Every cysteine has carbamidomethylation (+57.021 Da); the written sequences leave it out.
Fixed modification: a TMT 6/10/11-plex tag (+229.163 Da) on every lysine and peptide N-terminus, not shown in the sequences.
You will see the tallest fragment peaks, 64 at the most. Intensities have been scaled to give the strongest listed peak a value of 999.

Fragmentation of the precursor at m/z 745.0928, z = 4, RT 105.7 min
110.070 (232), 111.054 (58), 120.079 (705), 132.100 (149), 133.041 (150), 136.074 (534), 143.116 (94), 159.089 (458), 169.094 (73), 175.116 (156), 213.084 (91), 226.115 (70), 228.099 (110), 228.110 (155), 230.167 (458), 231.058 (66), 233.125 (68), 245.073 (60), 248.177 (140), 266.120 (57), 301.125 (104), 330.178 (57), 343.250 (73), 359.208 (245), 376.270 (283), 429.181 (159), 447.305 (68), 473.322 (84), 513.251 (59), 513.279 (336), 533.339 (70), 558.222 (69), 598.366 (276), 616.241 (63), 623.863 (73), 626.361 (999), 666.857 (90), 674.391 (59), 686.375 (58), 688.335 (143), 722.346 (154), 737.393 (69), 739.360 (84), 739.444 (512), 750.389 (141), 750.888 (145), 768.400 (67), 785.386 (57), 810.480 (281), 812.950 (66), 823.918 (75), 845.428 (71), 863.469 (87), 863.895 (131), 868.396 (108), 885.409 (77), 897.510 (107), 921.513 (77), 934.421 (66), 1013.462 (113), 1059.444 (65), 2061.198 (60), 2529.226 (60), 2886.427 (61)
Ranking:
- EPGLLASCSDDGEVAFWEYHQPAGL (0.90)
Formula: C130[13C]4H194N31[15N]O43S
Monoisotopic mass: 2976.3803 Da
Share of listed intensity explained: 62%
Bonds covered: 8 of 24
Organism: Mus musculus
Explained peaks: 132.100: y1 +L; 785.386: y7; 359.208: b1 +E; 513.279: b3 +PG; 626.361: b4 +L; 739.444: b5 +L; 810.480: b6 +A; 897.510: b7 +S; 598.366: a4; 169.094: int PA; 226.115: int QP; 231.058: int DD; 266.120: int HQ; 301.125: int YH; 429.181: int YHQ; 558.222: int EYHQ; 616.241: int WEYH; 110.070: immonium H; 120.079: immonium F; 133.041: immonium C(cam); 136.074: immonium Y; 159.089: immonium W; 230.167: intact tag

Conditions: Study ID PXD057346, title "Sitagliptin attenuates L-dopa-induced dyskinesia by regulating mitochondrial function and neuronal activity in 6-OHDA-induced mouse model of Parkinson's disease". Sample species: Mus musculus. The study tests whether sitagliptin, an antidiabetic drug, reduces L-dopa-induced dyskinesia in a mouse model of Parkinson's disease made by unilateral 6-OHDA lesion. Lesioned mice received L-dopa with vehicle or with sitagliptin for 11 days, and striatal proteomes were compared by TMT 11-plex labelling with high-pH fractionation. Sample conditions: run type: fraction series; material: striatum; mixed conditions: vehicle + L-dopa and sitagliptin + L-dopa; fraction: fraction 09. Protein cleavage by trypsin. Setup: Orbitrap Exploris 240, HCD.